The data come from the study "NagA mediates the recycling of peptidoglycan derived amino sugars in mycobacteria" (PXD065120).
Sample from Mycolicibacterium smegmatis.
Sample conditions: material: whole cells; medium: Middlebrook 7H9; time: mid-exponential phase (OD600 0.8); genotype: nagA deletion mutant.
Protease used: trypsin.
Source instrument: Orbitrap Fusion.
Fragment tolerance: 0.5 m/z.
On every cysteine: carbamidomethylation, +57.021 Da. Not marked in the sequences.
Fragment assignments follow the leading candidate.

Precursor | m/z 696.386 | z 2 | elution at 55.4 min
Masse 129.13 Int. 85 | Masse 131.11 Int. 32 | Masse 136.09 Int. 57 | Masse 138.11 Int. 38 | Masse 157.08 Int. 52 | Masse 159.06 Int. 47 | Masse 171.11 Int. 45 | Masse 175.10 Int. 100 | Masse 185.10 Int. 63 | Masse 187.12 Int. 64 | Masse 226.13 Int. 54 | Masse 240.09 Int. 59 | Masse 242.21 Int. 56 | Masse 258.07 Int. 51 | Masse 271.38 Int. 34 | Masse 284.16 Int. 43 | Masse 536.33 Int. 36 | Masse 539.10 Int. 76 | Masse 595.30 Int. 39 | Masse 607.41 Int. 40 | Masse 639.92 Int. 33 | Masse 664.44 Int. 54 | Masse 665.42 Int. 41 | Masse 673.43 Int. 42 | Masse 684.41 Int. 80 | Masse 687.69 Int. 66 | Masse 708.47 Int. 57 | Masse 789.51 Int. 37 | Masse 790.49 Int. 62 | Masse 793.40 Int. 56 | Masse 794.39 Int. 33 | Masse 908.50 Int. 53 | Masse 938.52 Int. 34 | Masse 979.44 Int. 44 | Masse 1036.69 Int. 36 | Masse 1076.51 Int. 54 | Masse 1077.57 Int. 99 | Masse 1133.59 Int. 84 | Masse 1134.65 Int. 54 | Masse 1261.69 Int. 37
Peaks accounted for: 175.10 = y_1; 684.41 = b_6; 687.69 = parent-H2O²⁺; 185.10 = b_2; 708.47 = y_6; 136.09 = Imm-Y; 157.08 = a_2 or y_1-H2O; 595.30 = y_5; 938.52 = y_8; 639.92 = y_11²⁺
Proposed peptides:
1. LAIRDDIYGSLR, confident, 99%
Modified residues: none | Formula: C61H102N18O19 | Explained intensity: 27% | Protein's organism: Mycolicibacterium smegmatis | Stretches of unproven order: I3-R4, Y8-L11